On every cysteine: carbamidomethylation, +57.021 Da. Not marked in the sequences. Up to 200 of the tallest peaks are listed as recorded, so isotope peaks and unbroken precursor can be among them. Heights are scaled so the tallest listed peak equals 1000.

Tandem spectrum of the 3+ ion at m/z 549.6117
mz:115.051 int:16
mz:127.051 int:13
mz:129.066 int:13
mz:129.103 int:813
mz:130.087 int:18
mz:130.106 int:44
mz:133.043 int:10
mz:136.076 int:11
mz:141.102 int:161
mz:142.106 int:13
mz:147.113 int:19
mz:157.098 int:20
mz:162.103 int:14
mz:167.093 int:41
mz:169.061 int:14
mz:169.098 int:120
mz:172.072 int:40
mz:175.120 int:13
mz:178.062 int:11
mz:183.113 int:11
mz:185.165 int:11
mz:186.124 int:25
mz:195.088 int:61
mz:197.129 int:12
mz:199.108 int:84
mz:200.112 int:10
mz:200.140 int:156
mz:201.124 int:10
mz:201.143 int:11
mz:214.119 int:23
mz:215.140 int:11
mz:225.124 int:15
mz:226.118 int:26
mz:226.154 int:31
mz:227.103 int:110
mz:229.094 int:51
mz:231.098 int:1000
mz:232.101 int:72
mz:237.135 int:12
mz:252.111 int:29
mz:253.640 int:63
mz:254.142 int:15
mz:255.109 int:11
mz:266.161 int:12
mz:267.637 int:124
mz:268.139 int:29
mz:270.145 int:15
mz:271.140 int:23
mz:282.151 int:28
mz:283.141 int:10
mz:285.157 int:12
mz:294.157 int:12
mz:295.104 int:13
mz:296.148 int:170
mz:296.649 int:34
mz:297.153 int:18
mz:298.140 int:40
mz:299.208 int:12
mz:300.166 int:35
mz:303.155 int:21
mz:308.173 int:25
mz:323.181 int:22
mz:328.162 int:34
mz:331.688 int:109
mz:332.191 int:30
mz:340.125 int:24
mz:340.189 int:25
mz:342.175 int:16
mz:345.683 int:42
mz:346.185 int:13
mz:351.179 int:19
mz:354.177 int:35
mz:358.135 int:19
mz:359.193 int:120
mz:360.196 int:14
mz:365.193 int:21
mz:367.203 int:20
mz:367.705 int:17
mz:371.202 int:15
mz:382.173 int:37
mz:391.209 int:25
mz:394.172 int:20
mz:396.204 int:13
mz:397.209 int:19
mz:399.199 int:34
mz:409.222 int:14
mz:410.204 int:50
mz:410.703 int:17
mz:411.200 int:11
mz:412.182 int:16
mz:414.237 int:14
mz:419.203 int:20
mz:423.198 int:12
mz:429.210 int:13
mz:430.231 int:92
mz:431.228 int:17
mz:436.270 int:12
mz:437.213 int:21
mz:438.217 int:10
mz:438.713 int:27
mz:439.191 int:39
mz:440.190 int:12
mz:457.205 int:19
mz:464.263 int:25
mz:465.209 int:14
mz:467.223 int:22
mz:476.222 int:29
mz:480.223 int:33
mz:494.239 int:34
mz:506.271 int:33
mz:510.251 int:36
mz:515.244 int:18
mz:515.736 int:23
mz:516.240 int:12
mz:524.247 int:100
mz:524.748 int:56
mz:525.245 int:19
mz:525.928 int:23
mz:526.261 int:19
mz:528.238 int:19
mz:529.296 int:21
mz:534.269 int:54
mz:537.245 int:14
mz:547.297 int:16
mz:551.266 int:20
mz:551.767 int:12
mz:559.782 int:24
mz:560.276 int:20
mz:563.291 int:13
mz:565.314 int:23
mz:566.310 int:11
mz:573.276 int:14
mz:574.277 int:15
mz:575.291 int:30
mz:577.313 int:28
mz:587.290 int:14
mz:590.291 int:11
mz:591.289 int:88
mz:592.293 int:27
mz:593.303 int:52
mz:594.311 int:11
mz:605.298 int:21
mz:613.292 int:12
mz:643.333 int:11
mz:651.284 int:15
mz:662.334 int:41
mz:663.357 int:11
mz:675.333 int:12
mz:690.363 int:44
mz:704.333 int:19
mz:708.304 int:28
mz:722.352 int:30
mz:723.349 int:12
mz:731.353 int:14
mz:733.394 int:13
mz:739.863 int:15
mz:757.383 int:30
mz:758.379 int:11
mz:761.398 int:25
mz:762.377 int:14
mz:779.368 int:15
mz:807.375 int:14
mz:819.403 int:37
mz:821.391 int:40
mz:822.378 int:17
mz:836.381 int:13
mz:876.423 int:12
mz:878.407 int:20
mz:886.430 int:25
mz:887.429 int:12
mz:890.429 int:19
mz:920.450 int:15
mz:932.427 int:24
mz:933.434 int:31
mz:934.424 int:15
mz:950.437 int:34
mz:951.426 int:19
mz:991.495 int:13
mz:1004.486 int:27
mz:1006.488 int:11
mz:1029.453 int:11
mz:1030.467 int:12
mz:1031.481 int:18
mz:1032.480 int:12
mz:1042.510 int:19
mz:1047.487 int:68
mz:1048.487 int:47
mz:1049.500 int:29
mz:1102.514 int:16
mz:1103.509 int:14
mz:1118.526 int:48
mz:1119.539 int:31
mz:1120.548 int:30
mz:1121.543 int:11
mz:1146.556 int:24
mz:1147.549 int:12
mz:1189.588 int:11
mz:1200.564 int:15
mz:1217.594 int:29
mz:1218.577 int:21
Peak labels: a2 at 141.102 | a2 iso1 at 142.106 | b2 at 169.098 | internal-GGN at 229.094 | y2 at 231.098 | y2 iso1 at 232.101 | internal-GHG at 252.111 | a3 at 270.145 | internal-GNV at 271.140 | internal-NVA at 285.157 | internal-HGV at 294.157 | b3 at 298.140 | internal-VAK at 299.208 | b6(2+) at 303.155 | internal-LGH at 308.173 | internal-GGNV at 328.162 | internal-PEL at 340.189 | y7-17(2+) at 342.175 | internal-GHGV at 351.179 | internal-EGGN at 358.135 | y3 at 359.193 | y3 iso1 at 360.196 | internal-LGHG at 365.193 | internal-PELG at 397.209 | internal-HGVE at 423.198 | y4 at 430.231 | internal-ELGH at 437.213 | internal-ELGH iso1 at 438.217 | y16(3+) at 525.928 | y16(3+) iso1 at 526.261 | y5 at 529.296 | internal-PELGH at 534.269 | a6 at 577.313 | b6-18 at 587.290 | y12(2+) at 590.291 | internal-PELGHG at 591.289 | internal-PELGHG iso1 at 592.293 | b6 at 605.298 | y6 at 643.333 | b7 at 662.334 | y15-17(2+) at 731.353 | y15(2+) at 739.863 | y8 at 757.383 | b8 at 761.398 | y9 at 886.430 | y9 iso1 at 887.429 | b9 at 890.429 | b11 at 1004.486 | y11 at 1042.510 | b12 at 1118.526 | b12 iso1 at 1119.539 | b12 iso2 at 1120.548 | b12 iso3 at 1121.543 | b13-17 at 1200.564 | b13 at 1217.594 | y13-18 at 1218.577
Peptide call: APELGHGVEGGNVAKPD
Probability: 99%
PTMs: none
Elemental formula: C70H111N21O25
Calculated mass: 1645.8060 Da
Precursor error: +4.4 ppm
Matched intensity: 37%
Bond coverage: 13 of 16
Organism: Bos taurus
Peptide ends: one end was not made by the enzyme

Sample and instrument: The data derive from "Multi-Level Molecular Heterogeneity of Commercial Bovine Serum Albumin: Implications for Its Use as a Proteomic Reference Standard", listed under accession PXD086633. The material is from Bos taurus. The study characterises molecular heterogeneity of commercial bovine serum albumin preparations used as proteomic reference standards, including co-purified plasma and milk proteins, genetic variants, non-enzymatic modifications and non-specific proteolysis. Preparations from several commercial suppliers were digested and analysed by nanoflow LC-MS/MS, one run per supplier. Recorded for this sample: material: commercial serum albumin preparation; commercial source: VWR; extract: reduced, carbamidomethylated, trypsin digest. The proteins were cleaved with trypsin. The peptide ions were fragmented by HCD; the mass spectrometer was Q Exactive.